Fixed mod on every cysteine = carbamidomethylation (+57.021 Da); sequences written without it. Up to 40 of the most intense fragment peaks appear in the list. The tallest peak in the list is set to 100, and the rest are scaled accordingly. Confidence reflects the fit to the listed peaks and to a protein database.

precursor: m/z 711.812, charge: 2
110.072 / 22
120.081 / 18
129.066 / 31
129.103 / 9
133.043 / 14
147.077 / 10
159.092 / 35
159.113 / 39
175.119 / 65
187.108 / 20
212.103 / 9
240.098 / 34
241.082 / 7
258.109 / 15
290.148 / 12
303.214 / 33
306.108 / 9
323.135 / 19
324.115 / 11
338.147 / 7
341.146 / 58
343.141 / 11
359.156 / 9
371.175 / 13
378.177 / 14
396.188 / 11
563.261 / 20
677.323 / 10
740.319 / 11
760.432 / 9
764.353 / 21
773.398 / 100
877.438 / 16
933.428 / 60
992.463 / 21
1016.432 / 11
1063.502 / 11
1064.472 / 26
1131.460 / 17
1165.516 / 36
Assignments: 175.119 y1, 290.148 y2, 563.261 y4, 773.398 y6, 933.428 y7, 1064.472 y8, 1165.516 y9, 258.109 b2, 359.156 b3, 240.098 b2-H2O, 241.082 b2-NH3, 341.146 b3-H2O, 371.175 CPI internal, 133.043 imm(C(cam))
ID: EQTMCPICLDR (confident)
Molecular formula: C56H95N17O20S3; Explained intensity: 52%; Bonds covered: 7 of 10; Neutral mass: 1421.609 Da; Residues whose order the peaks leave open: E1-Q2, P6-I7, C8-L9

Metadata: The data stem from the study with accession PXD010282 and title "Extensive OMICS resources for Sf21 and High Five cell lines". The study's record names Spodoptera frugiperda and Trichoplusia ni. Sample details: strain: Sf21; material: cells; extract: tryptic peptides, high pH reversed-phase prefractionated; method: MaxQuant Andromeda peak list, HCD FTMS. The proteins were cleaved with trypsin. The software merged each recognised isotope cluster into one peak at charge 1.